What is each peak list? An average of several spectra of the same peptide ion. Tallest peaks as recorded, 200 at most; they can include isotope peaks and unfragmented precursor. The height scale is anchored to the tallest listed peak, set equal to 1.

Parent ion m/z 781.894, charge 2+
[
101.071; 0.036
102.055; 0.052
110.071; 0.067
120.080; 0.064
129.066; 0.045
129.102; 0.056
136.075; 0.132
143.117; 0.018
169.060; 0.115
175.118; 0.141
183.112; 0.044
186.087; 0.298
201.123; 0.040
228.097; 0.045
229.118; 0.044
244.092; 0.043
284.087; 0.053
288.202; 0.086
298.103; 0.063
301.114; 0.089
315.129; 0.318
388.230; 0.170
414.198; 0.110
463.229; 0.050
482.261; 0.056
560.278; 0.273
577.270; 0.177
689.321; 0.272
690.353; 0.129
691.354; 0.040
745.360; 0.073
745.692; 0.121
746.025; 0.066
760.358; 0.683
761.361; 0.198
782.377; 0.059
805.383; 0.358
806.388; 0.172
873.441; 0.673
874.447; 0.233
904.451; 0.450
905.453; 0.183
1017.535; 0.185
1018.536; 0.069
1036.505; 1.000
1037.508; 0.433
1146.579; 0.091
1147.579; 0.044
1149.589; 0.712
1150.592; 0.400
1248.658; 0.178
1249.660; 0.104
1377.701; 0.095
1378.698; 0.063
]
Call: GQEVLYLAEGDNVR
Reliability: confident, 99%
Alternative assignments: none in contention
Calculated mass: 1561.7736 Da
Intensity explained: 70%
From protein: V-set and immunoglobulin domain-containing protein 8 (VSIG8, P0DPA2)
Location: 28-41
Species: Homo sapiens
Matched peaks: imm(Q) = 101.071, imm(E) = 102.055, imm(Y) = 136.075, b2-NH3 = 169.060, y1 = 175.118, b2 = 186.087, int EV-CO = 201.123, int EV = 229.118, b3-NH3 = 298.103, b3 = 315.129, y3 = 388.230, b4 = 414.198, y5 = 560.278, y6 = 689.321, y7 = 760.358, y7 iso1 = 761.361, y8 = 873.441, y8 iso1 = 874.447, y9 = 1036.505, y9 iso1 = 1037.508, y10 = 1149.589, y10 iso1 = 1150.592, y11 = 1248.658, y11 iso1 = 1249.660, y12 = 1377.701, y12 iso1 = 1378.698

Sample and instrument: The sample was prepared from Homo sapiens. These are HCD spectra.